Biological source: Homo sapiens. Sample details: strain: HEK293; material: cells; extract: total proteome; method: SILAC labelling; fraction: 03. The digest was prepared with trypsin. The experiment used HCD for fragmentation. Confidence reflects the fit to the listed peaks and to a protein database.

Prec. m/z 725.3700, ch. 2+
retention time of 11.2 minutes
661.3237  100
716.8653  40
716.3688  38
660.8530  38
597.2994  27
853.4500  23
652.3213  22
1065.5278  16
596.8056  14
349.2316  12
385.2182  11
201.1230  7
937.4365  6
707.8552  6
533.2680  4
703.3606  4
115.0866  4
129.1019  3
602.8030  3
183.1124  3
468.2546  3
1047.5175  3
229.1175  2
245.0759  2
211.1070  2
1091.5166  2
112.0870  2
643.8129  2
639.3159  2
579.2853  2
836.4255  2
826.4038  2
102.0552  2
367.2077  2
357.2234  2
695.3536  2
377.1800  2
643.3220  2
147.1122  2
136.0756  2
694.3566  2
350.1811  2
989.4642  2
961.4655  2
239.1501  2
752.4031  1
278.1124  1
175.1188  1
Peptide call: EVRPDTQYTGRK (prob. 90%)
Modified residues: none
Calculated mass: 1448.7372 Da
Precursor error: -8.1 ppm
Intensity explained: 62%
Cleavages seen: 8 of 11
Organism: Homo sapiens
Observed mass: 1448.725 Da
Residues whose order the peaks leave open: P4-D5, T9-R11
Assignments:
661.3237  100 "unknown"
716.8653  40 "precursor-NH3^2"
716.3688  38 "precursor-H2O^2"
660.8530  38 "y11^2"
597.2994  27 "b5"
853.4500  23 "y7"
652.3213  22 "b11^2"
1065.5278  16 "y9"
596.8056  14 "unknown"
349.2316  12 "unknown"
385.2182  11 "b3"
201.1230  7 "a2"
937.4365  6 "unknown"
707.8552  6 "unknown"
533.2680  4 "y9^2"
703.3606  4 "unknown"
115.0866  4 "unknown"
129.1019  3 "y1-H2O"
602.8030  3 "y10-NH3^2"
183.1124  3 "unknown"
468.2546  3 "VRPD internal"
1047.5175  3 "y9-H2O"
229.1175  2 "b2"
245.0759  2 "unknown"
211.1070  2 "b2-H2O"
1091.5166  2 "unknown"
112.0870  2 "imm(R-NH3)"
643.8129  2 "b11-NH3^2"
639.3159  2 "unknown"
579.2853  2 "b5-H2O"
836.4255  2 "y7-NH3"
826.4038  2 "b7"
102.0552  2 "a1"
367.2077  2 "b3-H2O"
357.2234  2 "a3"
695.3536  2 "unknown"
377.1800  2 "unknown"
643.3220  2 "b11-H2O^2"
147.1122  2 "y1"
136.0756  2 "imm(Y)"
694.3566  2 "unknown"
350.1811  2 "unknown"
989.4642  2 "b8"
961.4655  2 "a8"
239.1501  2 "unknown"
752.4031  1 "y6"
278.1124  1 "unknown"
175.1188  1 "unknown"